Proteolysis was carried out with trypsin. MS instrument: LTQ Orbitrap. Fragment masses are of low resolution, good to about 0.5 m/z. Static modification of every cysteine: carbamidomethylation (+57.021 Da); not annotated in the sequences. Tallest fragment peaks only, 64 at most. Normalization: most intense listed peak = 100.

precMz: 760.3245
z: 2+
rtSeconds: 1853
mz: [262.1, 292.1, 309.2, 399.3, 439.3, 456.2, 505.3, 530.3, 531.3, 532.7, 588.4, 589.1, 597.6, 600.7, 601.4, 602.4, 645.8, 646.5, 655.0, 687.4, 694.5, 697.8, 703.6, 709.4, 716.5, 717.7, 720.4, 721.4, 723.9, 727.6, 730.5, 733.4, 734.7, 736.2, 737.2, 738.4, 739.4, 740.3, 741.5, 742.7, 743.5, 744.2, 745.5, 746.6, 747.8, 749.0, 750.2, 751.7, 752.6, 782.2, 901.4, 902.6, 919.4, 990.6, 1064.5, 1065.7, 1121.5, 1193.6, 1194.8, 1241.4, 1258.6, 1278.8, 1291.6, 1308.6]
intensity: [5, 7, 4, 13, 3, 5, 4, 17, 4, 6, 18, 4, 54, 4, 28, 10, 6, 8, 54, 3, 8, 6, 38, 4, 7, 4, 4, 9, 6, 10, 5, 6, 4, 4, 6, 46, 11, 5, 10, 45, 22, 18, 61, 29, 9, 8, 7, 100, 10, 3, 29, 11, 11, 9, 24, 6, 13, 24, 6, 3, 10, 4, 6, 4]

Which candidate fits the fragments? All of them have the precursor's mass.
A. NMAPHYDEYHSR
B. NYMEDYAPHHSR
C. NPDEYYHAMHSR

Option C: NPDEYYHAMHSR.

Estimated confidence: high
Annotation:
* 262.1 = y2
* 399.3 = y3
* 530.3 = y4
* 601.4 = y5
* 738.4 = y6
* 901.4 = y7
* 1064.5 = y8
* 532.7 = y8 2+
* 1193.6 = y9
* 597.6 = y9 2+
* 1308.6 = y10
* 655.0 = y10 2+
* 703.6 = y11 2+
* 456.2 = b4
* 782.2 = b6
* 919.4 = b7
* 1121.5 = b9
* 1258.6 = b10
* 720.4 = y6-H2O
* 721.4 = y6-NH3
* 588.4 = y9-H2O 2+
* 1291.6 = y10-NH3
* 694.5 = y11-H2O 2+
* 309.2 = b3-H2O
* 439.3 = b4-NH3
* 1241.4 = b10-NH3
* 751.7 = prec-H2O 2+
* 531.3 = y4 M+1
* 602.4 = y5 M+1
* 739.4 = y6 M+1
* 902.6 = y7 M+1
* 1065.7 = y8 M+1
* 1194.8 = y9 M+1